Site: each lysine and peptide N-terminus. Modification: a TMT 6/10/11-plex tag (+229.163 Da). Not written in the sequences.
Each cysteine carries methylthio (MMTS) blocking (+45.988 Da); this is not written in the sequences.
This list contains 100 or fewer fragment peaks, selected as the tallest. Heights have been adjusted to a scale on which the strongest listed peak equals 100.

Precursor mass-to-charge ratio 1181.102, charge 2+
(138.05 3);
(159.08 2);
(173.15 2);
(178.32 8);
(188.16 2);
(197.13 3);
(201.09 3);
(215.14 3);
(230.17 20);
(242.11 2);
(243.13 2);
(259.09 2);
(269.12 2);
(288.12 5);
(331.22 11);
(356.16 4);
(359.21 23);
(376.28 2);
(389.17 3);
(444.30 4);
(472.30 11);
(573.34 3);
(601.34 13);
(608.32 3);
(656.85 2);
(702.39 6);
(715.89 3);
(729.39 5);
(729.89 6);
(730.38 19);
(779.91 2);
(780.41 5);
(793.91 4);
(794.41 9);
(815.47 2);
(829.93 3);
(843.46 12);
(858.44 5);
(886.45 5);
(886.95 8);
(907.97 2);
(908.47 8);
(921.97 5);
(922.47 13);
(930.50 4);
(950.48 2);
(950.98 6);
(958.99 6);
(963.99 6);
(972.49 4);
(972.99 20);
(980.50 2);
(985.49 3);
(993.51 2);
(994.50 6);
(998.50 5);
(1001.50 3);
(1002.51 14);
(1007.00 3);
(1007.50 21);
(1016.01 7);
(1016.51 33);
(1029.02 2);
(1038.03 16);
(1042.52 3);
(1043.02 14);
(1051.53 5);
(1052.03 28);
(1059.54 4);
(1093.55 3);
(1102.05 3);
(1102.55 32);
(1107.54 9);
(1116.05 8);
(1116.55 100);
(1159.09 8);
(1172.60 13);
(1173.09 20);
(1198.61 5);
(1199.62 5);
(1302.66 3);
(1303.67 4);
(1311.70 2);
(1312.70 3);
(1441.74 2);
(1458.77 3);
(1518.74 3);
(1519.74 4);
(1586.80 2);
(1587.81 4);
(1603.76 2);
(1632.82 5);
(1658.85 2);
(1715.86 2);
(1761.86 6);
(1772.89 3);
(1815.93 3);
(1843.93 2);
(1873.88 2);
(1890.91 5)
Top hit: ELEEISERLEEAGGATSAQI
P(correct): 99%
Modified residues: only the fixed ones
Elemental formula: C96[13C]4H166N25[15N]O39
Peptide ends: one end was not made by the enzyme
Marked peaks: 230.17 tag ion; 243.13 y2-NH3+; 331.22 a1+; 359.21 b1+; 444.30 a2+; 472.30 b2+; 573.34 a3+; 601.34 b3+; 702.39 a4+; 729.39 b10++; 729.89 b10++ iso1; 730.38 b4+; 793.91 b11++; 815.47 a5+; 843.46 b5+; 886.45 b14++; 886.95 b14++ iso1; 921.97 b15++; 930.50 b6+; 963.99 b16-NH3++; 972.49 b16++; 1007.00 b17-H2O++; 1007.50 b17-NH3++; 1016.01 b17++; 1042.52 b18-H2O++; 1043.02 b18-NH3++; 1051.53 b18++; 1059.54 b7+; 1172.60 p-NH3++; 1173.09 p-NH3++ iso1; 1198.61 b8-NH3+; 1199.62 b8-NH3+ iso1; 1302.66 y13+; 1303.67 y13+ iso1; 1311.70 b9-NH3+; 1312.70 b9-NH3+ iso1; 1518.74 y15+; 1519.74 y15+ iso1; 1586.80 b11+; 1587.81 b11+ iso1

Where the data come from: Taxonomy: Mus musculus. Sample details: strain: C57BL/6J; material: quadriceps muscle; extract: TiO2 phosphopeptide enrichment (acetyl-lysine flow-through); sex: female; mixed groups: young, aged, aged + Corylin, pooled reference. Peptides were generated by digestion with trypsin. The measurements were made on Orbitrap Fusion Lumos.